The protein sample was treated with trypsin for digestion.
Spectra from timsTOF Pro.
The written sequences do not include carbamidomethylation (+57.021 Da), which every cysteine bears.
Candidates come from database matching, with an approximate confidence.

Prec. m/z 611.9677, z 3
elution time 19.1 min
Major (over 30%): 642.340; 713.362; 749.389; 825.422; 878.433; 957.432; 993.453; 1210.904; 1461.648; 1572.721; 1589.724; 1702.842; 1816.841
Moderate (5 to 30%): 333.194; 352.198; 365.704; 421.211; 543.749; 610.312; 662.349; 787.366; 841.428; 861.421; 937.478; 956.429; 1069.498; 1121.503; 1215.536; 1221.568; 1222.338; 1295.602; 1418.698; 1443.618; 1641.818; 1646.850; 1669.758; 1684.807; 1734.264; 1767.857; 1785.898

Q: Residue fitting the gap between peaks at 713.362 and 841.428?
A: The two peaks differ by 128.066; this matches glutamine (Q), residue mass 128.059.

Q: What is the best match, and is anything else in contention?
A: MLKPDGAQDESTEVWK
Match probability: 99%

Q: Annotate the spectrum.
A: 993.453 (y8) | 1589.724 (y14) | 749.389 (y6) | 713.362 (b7) | 1702.842 (y15) | 1461.648 (y13) | 878.433 (y7) | 1572.721 (y14-NH3) | 642.340 (b6) | 662.349 (y5) | 841.428 (b8) | 1684.807 (y15-H2O) | 1121.503 (y9) | 1669.758 (b15-H2O) | 1443.618 (y13-H2O) | 421.211 (b8++) | 333.194 (y2)

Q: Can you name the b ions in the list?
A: b6, b7 and b8.

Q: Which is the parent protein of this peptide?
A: GB1/RHD3-type G domain-containing protein (L915_00589, W2HQN5), residues 93 to 108 (other genes whose proteins hold it: 2).